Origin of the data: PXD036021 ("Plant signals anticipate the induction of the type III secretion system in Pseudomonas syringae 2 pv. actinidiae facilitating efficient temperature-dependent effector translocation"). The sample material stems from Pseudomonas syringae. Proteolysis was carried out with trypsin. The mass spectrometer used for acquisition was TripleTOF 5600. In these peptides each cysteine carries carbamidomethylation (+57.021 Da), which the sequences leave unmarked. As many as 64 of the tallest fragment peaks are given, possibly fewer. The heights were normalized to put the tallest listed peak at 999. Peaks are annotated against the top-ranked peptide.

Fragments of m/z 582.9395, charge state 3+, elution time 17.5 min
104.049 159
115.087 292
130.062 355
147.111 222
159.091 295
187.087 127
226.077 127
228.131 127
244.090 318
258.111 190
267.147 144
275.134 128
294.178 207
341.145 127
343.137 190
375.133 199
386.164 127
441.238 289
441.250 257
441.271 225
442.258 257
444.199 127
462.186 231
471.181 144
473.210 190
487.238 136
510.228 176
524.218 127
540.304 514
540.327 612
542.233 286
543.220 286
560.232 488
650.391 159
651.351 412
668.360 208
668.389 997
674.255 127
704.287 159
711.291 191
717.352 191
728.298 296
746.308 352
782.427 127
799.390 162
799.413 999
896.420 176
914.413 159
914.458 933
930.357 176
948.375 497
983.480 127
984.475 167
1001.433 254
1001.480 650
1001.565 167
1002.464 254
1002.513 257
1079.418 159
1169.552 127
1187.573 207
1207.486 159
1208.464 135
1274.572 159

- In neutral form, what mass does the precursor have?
  Take the m/z, subtract 1.00728, multiply what remains by 3, and you get 1745.797 Da.

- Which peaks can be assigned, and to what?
  147.11 = y1, 294.18 = y2, 441.25 = y3, 540.33 = y4, 668.39 = y5, 799.41 = y6, 914.46 = y7, 1001.48 = y8, 1187.57 = y9, 1274.57 = y10, 258.11 = b3, 386.16 = b4, 560.23 = b6, 746.31 = b7, 948.38 = b9, 1079.42 = b10, 1207.49 = b11, 651.35 = y5-17, 896.42 = y7-18, 983.48 = y8-18, 1169.55 = y9-18, 728.30 = b7-18, 930.36 = b9-18, 115.09 = a2, 375.13 = internal DMQ, 159.09 = imm. W

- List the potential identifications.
  AADQSSWSDMQVFFK
Reliability: 90%